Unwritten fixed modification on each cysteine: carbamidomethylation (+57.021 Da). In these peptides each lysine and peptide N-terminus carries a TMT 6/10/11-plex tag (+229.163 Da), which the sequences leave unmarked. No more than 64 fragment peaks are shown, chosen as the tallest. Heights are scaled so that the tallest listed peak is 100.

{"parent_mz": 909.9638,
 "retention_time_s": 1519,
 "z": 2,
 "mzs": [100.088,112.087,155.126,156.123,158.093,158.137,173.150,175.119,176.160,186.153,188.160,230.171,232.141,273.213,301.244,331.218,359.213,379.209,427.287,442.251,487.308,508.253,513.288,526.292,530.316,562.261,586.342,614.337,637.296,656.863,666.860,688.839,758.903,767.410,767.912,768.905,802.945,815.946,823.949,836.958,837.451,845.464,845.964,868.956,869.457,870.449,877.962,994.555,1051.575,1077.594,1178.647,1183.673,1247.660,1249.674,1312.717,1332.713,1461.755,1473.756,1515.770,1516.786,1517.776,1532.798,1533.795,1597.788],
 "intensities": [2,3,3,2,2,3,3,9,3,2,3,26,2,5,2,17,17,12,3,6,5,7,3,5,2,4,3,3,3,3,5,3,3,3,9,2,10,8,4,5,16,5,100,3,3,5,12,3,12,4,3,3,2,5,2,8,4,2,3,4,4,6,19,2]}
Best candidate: EM(ox)ATM(ox)KEEFGR
Assignment confidence: 0.99
PTMs: oxidation on M2 and oxidation on M5
Chemical formula: C71[13C]8H129N17[15N]2O25S2
Calculated monoisotopic mass: 1817.9058 Da
Mass error: +4.0 ppm
Cleavages seen: 7 of 10
Protein's organism: Mus musculus
Fragment annotation:
y1 175.119
y2 232.141
y3 379.209
y4 508.253
y5 637.296
y6 994.555
b1 359.213
y1-NH3 158.093
y7-CH4SO 1077.594
y9-CH4SO 1249.674
b2-CH4SO 442.251
b3-CH4SO 513.288
b4-CH4SO 614.337
a1 331.218
prec-CH4SO^2+ 877.962
imm. R-NH3 112.087
whole tag 230.171

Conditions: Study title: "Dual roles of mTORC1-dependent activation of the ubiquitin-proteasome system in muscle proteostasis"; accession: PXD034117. The sample analysed here came from Mus musculus. Experimental condition: material: skeletal muscle. Digestion enzyme: trypsin. The spectra were recorded on Q Exactive HF.